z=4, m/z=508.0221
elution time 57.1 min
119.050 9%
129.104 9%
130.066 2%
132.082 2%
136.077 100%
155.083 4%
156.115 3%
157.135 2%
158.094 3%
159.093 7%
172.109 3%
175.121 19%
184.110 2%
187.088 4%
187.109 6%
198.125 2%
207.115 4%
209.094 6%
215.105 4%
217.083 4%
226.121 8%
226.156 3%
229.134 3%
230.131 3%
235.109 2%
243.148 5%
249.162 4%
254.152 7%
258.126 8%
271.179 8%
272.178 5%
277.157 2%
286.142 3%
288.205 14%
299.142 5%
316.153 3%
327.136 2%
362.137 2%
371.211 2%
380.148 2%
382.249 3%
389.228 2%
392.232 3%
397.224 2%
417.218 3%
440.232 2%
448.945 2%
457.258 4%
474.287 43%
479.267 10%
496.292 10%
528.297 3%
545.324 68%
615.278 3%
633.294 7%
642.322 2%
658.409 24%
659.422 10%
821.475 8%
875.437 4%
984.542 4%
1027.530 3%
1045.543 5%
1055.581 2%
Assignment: NKPGVYTDVAYYLAWIR
Confidence: 0.99
Modifications: none; Elemental formula: C97H141N23O25; Share of listed intensity explained: 86%; Backbone bonds with an ion: 12 of 16; Source protein: Coagulation factor XII (F12, P00748); Position in protein: 594-610; Taxon: Homo sapiens; Measured neutral mass: 2028.059 Da; Order taken from the database: N1-K2, P3-G4, Y6-D8
Peak annotations: 136.077 (Y immonium) | 545.324 (y4) | 474.287 (y3) | 658.409 (y5) | 175.121 (y1) | 288.205 (y2) | 479.267 (b5-NH3) | 496.292 (b5) | 271.179 (y2-NH3) | 821.475 (y6) | 258.126 (int. AW) | 226.121 (b2-NH3) | 633.294 (int. PGVYTD) | 159.093 (W immonium) | 254.152 (int. PGV) | 187.109 (int. DV-CO) | 243.148 (b2) | 1045.543 (b10) | 299.142 (int. YY-CO) | 155.083 (int. PG) | 249.162 (int. YL-CO) | 217.083 (int. TD) | 207.115 (int. AY-CO) | 984.542 (y7) | 215.105 (int. DV) | 875.437 (b8) | 457.258 (y3-NH3) | 417.218 (int. PGVY) | 382.249 (int. KPGV) | 229.134 (y3-NH3^2) | 1027.530 (b10-H2O) | 158.094 (y1-NH3) | 230.131 (int. AW-CO) | 226.156 (int. KP) | 286.142 (int. DVA) | 528.297 (y8^2) | 316.153 (int. TDV) | 235.109 (int. AY) | 397.224 (b4) | 327.136 (int. YY) | 362.137 (int. YTD-H2O) | 1055.581 (y8) | 371.211 (int. LAW) | 380.148 (int. YTD) | 277.157 (int. YL)

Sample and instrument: Sample from Homo sapiens. Protease used: trypsin. The fragments were produced by HCD.